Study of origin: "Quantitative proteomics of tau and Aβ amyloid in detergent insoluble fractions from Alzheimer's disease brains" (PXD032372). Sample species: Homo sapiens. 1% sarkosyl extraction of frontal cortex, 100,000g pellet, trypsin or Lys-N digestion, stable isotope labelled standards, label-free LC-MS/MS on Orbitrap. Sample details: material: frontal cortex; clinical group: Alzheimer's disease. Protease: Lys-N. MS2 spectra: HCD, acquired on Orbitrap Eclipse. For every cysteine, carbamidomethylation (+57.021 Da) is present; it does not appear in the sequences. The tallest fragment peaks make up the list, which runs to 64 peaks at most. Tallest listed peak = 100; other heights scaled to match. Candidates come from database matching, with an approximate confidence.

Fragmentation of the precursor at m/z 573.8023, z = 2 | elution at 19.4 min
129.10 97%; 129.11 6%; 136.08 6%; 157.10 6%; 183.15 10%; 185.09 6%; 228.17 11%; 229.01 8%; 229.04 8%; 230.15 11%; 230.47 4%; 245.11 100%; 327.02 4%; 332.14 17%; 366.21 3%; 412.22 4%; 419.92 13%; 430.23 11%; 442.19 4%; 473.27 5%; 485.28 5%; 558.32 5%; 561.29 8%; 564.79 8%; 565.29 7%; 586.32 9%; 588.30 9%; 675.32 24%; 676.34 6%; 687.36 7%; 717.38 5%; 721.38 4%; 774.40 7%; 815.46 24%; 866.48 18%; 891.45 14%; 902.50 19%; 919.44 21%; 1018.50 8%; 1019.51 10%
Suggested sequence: KVSDGVTKSPE 99%
Modified residues: none
Calculated monoisotopic mass: 1145.5928 Da
Precursor mass error: -2.4 ppm
Bonds covered: 7 of 10
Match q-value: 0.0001
Source protein: Microtubule-associated protein 2 (MAP2, P11137)
Residues: 1526-1536
Labelled peaks:
245.11	y2
129.10	GV-CO internal
815.46	b8
919.44	y9
902.50	b9
332.14	y3
228.17	b2
230.15	TK internal
430.23	b4
586.32	b6
564.79	parent-H2O²⁺
561.29	y5
1018.50	y10
687.36	b7
565.29	parent-NH3²⁺
185.09	SP internal
157.10	GV internal
717.38	y7
558.32	a6
412.22	b4-H2O